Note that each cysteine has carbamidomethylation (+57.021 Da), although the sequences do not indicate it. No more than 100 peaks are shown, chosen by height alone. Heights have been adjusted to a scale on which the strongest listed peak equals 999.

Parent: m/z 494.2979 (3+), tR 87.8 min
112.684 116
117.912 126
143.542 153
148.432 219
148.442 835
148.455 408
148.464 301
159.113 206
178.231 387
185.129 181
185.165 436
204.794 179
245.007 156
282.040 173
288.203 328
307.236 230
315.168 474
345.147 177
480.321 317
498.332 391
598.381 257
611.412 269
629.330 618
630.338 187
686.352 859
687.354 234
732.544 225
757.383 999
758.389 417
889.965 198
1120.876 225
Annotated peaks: 288.203 is y2, 629.330 is y5, 315.168 is y5^2+, 686.352 is y6, 757.383 is y7, 498.332 is b5, 611.412 is b6, 480.321 is b5-H2O, 185.165 is a2, 185.129 is internal IA, 630.338 is y5 13C, 687.354 is y6 13C, 758.389 is y7 13C
Peptide matches:
* VIAITLLAGPEDLR: 90%
Chemical formula: C67H117N17O20 | Mass error: +3.9 ppm | Bond coverage: 6 of 13 | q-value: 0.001 | Precursor neutral mass: 1479.872 Da | Order not shown by the fragments: V1-T5, P10-D12, L13-R14

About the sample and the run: The peptides come from proteins digested with trypsin. How were the spectra acquired? On Orbitrap Fusion Lumos, using HCD.